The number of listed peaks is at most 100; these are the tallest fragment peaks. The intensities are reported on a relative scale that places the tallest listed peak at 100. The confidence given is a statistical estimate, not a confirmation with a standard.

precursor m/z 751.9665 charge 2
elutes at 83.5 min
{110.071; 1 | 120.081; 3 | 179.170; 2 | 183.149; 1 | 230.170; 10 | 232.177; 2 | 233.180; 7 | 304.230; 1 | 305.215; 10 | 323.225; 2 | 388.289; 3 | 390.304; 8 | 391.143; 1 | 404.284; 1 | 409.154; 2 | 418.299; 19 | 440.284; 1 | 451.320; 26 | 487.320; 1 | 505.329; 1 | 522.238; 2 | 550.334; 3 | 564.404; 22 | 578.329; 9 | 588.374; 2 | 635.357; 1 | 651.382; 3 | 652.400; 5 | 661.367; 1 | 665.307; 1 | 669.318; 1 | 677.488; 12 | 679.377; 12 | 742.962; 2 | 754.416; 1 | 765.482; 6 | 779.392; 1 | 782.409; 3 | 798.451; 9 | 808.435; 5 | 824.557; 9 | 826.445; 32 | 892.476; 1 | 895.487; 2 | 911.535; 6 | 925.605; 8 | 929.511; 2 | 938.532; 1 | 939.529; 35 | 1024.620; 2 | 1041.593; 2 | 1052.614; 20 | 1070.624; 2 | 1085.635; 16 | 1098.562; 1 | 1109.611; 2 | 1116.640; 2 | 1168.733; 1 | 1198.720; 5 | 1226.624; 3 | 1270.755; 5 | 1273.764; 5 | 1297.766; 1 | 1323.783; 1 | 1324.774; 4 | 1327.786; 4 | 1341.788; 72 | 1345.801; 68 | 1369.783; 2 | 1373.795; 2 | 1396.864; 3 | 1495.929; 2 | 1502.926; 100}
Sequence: [+304.2071]-LC[+57.0215]TFILK[+304.2071]
Confidence in the match: very strong
Chemical formula: C58[13C]14H121N11[15N]4O16S
Theoretical neutral mass: 1501.9188 Da
Intensity explained: 60%
Cleavages seen: 6 of 6
Observed mass: 1501.918 Da
Residues whose order the peaks leave open: none
Assigned peaks: 1502.926 (parent), 939.529 (b5), 826.445 (b4), 451.320 (y1), 564.404 (y2), 1052.614 (b6), 418.299 (b1), 1085.635 (y6), 679.377 (b3), 677.488 (y3), 305.215 (tag ion), 578.329 (b2), 824.557 (y4), 798.451 (a4), 390.304 (a1), 925.605 (y5), 911.535 (a5), 808.435 (b4-H2O), 550.334 (a2), 651.382 (a3), 120.081 (imm(F)), 409.154 (int. C[+57.0215]TF), 742.962 (parent-H2O 2+), 522.238 (int. C[+57.0215]TFI), 1024.620 (a6), 661.367 (b3-H2O), 391.143 (int. C[+57.0215]TF-H2O)

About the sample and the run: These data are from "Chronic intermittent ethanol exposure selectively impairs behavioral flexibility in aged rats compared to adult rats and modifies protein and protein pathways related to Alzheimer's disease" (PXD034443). Material from Rattus norvegicus was analysed. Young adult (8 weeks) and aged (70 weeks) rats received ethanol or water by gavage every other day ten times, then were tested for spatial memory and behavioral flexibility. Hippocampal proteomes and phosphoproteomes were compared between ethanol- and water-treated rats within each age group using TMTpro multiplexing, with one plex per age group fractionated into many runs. Digestion enzyme: trypsin. Instrument: Q Exactive HF.